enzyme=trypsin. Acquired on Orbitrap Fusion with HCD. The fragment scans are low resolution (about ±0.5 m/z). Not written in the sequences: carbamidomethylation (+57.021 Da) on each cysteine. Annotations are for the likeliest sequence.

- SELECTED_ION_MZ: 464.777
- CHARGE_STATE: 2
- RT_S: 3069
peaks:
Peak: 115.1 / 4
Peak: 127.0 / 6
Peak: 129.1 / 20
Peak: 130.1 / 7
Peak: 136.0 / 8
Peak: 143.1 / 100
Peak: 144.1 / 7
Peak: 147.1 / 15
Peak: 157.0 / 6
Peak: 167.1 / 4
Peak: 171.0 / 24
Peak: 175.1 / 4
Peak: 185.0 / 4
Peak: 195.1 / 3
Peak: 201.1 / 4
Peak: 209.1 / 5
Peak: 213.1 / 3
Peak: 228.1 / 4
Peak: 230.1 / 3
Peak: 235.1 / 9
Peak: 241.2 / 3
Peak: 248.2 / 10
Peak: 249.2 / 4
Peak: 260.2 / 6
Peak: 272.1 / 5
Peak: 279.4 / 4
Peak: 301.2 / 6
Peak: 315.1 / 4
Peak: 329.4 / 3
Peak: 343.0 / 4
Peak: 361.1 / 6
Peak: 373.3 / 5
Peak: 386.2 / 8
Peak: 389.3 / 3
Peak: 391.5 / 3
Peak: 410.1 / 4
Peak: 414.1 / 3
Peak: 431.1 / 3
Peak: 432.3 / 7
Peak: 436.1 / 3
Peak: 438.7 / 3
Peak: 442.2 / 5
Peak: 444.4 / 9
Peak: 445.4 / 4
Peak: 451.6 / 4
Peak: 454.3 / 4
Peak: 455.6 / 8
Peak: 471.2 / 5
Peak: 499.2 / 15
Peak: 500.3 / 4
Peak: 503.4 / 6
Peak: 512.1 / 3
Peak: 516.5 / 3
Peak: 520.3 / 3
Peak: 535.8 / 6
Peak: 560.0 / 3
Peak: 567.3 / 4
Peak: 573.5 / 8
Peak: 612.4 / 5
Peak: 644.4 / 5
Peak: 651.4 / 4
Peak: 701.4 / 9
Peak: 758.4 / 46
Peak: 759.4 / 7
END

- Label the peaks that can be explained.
  y(1)-H2O = 129.1, a(2) = 143.1, y(1) = 147.1, b(2) = 171.0, b(3) = 228.1, y(2) = 260.2, y(3) = 373.3, y(4) = 444.4, y(4) 13C = 445.4, y(5) = 573.5, y(6) = 644.4, b(8)-H2O = 651.4, y(7) = 701.4, y(8) = 758.4, y(8) 13C = 759.4

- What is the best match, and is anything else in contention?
  GLGGAEALIK 0.99

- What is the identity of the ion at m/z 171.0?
  That's b(2) at m/z 171.0, in other words the first 2 residues (GL), charge 1+.

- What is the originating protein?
  phosphoserine transaminase (HKX05_09055, A0A7Y7QUD0, Sphingomonas sanguinis), residues 274 to 283; the same sequence is also encoded elsewhere (other genes: 3).

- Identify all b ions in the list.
  b2 and b3.